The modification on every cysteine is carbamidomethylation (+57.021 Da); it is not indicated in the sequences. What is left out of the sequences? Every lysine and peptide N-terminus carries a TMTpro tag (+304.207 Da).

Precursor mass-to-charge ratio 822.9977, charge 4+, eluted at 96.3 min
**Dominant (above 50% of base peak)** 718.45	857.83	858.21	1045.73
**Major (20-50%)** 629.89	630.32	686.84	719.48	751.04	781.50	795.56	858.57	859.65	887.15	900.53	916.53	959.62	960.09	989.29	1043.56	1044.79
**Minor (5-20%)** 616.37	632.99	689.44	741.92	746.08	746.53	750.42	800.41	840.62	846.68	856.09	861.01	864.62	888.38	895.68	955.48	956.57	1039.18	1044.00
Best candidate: AIGISNFNHLQVEAILNKPGLK (prob. 0.99)
Elemental formula: C132[13C]21H253N33[15N]6O39
Calculated monoisotopic mass: 3287.9540 Da
Explained intensity: 36%
Measured neutral mass: 3287.962 Da
What each peak is: 629.89 -> b9++, 718.45 -> y4+, 719.48 -> y4+ iso1, 746.53 -> b5+, 750.42 -> b11++, 858.21 -> b18+++, 864.62 -> b13++, 895.68 -> y11++, 956.57 -> b15++, 960.09 -> y12++

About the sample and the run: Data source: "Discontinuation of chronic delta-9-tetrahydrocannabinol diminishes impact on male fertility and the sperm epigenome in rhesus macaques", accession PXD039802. Source organism: Macaca mulatta. Experimental condition: run type: fraction series; material: seminal fluid; mixed conditions: pre-THC, moderate THC, heavy THC and post-discontinuation samples plus pooled reference. Digestion: trypsin. The peptides were measured on Orbitrap Fusion. Expect fragment mass errors of up to 0.5 m/z.